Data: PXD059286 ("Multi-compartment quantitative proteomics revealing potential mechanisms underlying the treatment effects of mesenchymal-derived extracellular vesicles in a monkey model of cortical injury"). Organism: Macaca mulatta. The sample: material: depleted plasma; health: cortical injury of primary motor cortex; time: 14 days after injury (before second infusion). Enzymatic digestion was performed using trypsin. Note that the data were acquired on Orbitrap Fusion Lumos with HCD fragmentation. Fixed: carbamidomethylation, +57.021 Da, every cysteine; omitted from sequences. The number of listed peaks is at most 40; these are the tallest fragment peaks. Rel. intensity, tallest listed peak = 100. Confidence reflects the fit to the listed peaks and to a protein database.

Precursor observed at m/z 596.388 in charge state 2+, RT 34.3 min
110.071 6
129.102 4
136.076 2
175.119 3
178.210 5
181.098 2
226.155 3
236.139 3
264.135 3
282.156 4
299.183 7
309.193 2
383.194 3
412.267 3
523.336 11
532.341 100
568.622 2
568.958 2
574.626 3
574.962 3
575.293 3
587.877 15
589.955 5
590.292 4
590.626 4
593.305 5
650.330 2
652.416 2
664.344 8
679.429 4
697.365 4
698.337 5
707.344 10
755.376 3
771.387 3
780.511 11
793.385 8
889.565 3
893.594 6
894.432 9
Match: AARLPVAPLRK (near certain)
Mods: none
Molecular formula: C54H98N18O12
Calculated mass: 1190.7612 Da
Share of listed intensity explained: 24%
Bonds covered: 5 of 10
Order taken from the database: A1-R3, P5-A7, P8-L9
Interpreted peaks: 129.10 [y1-H2O], 282.16 [b3-NH3], 299.18 [b3], 412.27 [b4], 523.34 [b10(2+)], 587.88 [parent-NH3(2+)], 679.43 [b7], 780.51 [y7], 889.57 [b9], 893.59 [y8]
Looks chimeric with: M[+15.9949]PKPGLDHTEASFSPR [z=3] - 175.12 [y1], 593.31 [y5], 664.34 [y6], 755.38 [b7], 793.39 [y7], 894.43 [y8]